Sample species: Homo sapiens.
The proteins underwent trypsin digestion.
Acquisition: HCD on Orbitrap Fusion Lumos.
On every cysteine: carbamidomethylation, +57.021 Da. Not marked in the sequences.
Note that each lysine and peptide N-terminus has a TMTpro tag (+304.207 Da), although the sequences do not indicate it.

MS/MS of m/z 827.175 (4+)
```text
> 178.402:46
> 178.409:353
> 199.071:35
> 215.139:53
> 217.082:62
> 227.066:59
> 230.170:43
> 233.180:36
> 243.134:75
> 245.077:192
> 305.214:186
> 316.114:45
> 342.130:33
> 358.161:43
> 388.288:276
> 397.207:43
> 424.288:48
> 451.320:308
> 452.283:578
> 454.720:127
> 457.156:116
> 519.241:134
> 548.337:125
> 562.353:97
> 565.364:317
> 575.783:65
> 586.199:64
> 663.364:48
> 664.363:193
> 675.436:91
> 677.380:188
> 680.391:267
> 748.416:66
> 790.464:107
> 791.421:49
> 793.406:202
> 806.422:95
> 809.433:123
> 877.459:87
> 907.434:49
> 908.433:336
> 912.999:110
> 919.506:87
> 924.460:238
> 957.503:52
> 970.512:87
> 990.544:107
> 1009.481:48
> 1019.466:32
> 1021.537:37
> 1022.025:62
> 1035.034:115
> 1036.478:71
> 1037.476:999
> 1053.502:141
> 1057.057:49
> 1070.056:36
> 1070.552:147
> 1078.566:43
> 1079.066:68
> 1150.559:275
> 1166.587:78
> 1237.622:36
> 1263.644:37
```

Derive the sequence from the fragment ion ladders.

Precursor m/z = 827.175, charge = 4+, neutral mass = 3304.671 Da.

We read the y series from the C-terminus, starting from water plus a proton (19.018):
y1 451.320: +432.302 = K(+304.21)
y2 565.364: +114.044 = N
y3 680.391: +115.027 = D
y4 809.433: +129.042 = E
y5 924.460: +115.027 = D
y6 1053.502: +129.042 = E
y7 1166.587: +113.085 = L/I
y8 1237.622: +71.035 = A
The gap from the last y ion to the whole peptide (MH+) is 2068.06, which corresponds to a stretch that the mass alone does not identify

Series: b; read from: N-terminus; start: a proton (1.007):
b1 452.283: +451.276 = F with the terminal +304.21
b3 664.363: +212.080 = tentatively D + P, order unknown
b4 793.406: +129.043 = E
b5 908.433: +115.027 = D
b6 1037.476: +129.043 = E
b7 1150.559: +113.083 = L/I
b8 1263.644: +113.085 = L/I

Across the two ladders, b 1263.644 to the complement of y 1237.622: 805.42 = a stretch that the mass alone does not identify

Putting the steps together: F[gap 212.080]EDELL[gap 805.42]ALEDEDNK. This is not a full sequence. Leu and Ile weigh the same, so both are written L.

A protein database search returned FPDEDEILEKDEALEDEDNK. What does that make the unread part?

PD weighs 212.080, for the gap of 212.080.
EK(tmtpro)DE weighs 805.414, for the gap of 805.42.
Calculated mass 3304.666 Da; observed 3304.671 Da.

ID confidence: 99%
Assignments: 215.139: internal EI-28, 217.082: internal DE-28, 227.066: internal DE-18, 243.134: internal EI, 245.077: internal DE, 305.214: intact tag, 316.114: internal DEA, 342.130: internal PDE, 358.161: internal DEI, 424.288: a1, 451.320: y1, 452.283: b1, 457.156: internal PDED, 548.337: y2-17, 562.353: internal EK, 565.364: y2, 586.199: internal PDEDE, 663.364: y3-17, 664.363: b3, 675.436: internal LEK, 677.380: internal EKD, 680.391: y3, 748.416: internal KDEA, 790.464: internal LEKD, 791.421: y4-18, 793.406: b4, 806.422: internal EKDE, 809.433: y4, 907.434: y5-17, 908.433: b5, 912.999: b10(2+), 924.460: y5, 957.503: y11(2+), 970.512: b11(2+), 1009.481: a6, 1019.466: b6-18, 1022.025: y12(2+), 1035.034: b12(2+), 1036.478: y6-17, 1037.476: b6, 1053.502: y6, 1070.056: y13-17(2+), 1070.552: b13(2+), 1078.566: y13(2+), 1079.066: y13(2+) iso1, 1150.559: b7, 1166.587: y7, 1237.622: y8, 1263.644: b8